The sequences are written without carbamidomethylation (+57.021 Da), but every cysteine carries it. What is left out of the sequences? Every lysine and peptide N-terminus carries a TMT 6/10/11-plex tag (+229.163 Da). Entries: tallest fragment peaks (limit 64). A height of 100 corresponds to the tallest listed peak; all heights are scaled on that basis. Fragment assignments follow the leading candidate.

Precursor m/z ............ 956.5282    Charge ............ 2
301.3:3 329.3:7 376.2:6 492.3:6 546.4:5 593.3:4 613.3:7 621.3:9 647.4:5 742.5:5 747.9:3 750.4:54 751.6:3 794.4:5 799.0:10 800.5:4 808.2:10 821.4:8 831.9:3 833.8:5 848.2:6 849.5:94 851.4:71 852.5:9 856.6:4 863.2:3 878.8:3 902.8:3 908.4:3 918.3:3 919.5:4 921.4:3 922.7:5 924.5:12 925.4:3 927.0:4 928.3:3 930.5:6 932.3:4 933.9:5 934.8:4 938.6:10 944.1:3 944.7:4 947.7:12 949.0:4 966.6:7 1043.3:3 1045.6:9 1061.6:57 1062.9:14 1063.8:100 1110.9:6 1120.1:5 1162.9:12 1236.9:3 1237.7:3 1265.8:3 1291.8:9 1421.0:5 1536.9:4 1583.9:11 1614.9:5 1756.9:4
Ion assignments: 301.3: a1; 329.3: b1; 376.2: y1; 492.3: b2; 546.4: y3; 593.3: a3; 621.3: b3; 647.4: y4; 750.4: b4; 794.4: y5; 821.4: a5; 849.5: b5; 851.4: y6; 852.5: y6 13C; 947.7: precursor-H2O²⁺; 966.6: y7; 1045.6: y8-H2O; 1061.6: b7; 1063.8: y8; 1162.9: y9; 1265.8: b9; 1291.8: y10; 1421.0: y11; 1536.9: b12; 1583.9: y12
Interpretation: VYEEVPN(deam)GFTGLK, probability 0.99
PTMs: deamidation on N7
Cleavages seen: 11 of 12
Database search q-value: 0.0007
From protein: Dynein heavy chain 17 (PAPYR_7802, A0ABQ8UEL3)
Position in protein: 2951-2963
Precursor neutral mass: 1911.042 Da
Residues the ladder does not order: G11-L12

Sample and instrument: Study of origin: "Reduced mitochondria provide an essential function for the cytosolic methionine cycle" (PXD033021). Species of origin: Paratrimastix pyriformis. Recorded for this sample: material: cells; tmt channels: differential centrifugation subcellular fractions (LOPIT). The peptides result from digestion with trypsin. Measured on Orbitrap Fusion (CID). Fragment tolerance: 0.5 m/z.